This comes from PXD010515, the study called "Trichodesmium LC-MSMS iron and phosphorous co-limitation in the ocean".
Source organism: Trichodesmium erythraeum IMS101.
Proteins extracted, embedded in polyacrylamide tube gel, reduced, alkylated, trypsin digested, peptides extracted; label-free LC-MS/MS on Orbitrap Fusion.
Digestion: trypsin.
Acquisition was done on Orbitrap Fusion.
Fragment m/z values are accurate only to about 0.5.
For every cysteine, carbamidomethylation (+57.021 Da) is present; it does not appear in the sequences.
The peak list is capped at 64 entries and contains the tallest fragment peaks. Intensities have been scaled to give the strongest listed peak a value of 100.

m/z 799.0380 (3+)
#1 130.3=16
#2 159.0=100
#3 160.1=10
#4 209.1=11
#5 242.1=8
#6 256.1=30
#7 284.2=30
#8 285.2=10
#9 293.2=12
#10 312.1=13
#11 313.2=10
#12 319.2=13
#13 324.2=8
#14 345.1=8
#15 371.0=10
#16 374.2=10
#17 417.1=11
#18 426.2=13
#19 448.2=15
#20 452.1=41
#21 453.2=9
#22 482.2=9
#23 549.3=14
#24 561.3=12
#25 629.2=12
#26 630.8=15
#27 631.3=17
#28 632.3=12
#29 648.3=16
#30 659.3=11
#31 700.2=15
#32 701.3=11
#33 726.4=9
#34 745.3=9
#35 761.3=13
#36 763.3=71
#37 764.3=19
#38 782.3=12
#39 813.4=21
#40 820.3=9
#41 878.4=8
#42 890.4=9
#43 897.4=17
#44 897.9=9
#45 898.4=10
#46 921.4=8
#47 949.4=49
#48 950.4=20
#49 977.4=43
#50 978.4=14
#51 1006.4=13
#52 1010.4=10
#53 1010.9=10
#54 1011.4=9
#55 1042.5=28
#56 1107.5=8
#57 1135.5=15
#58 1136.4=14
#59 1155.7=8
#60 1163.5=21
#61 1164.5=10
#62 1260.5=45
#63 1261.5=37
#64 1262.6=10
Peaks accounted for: 319.2 is y3+, 448.2 is y4+, 561.3 is y5+, 632.3 is y6+, 761.3 is y7+, 890.4 is y8+, 977.4 is y9+, 1163.5 is y10+, 1260.5 is y11+, 630.8 is y11++, 209.1 is b2+, 452.1 is b4+, 549.3 is b5+, 648.3 is b6+, 763.3 is b7+, 949.4 is b8+, 1135.5 is b9+, 745.3 is b7-H2O+, 921.4 is a8+, 1107.5 is a9+, 159.0 is W immonium, 453.2 is b4+ 13C, 764.3 is b7+ 13C, 950.4 is b8+ 13C, 978.4 is y9+ 13C, 1164.5 is y10+ 13C, 1261.5 is y11+ 13C
Peptide call: HAENPVDWWPWSEEALETAK [high, 99%]
Mods: none
Monoisotopic mass: 2394.0917 Da
Intensity explained: 58%
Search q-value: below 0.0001
Protein match: Spermatogenesis-associated protein 20-like TRX domain-containing protein (Tery_0863, Q117Q5)
Protein's organism: Trichodesmium erythraeum
Observed mass: 2394.092 Da
Stretches of unproven order: H1-A2, E3-N4, T18-K20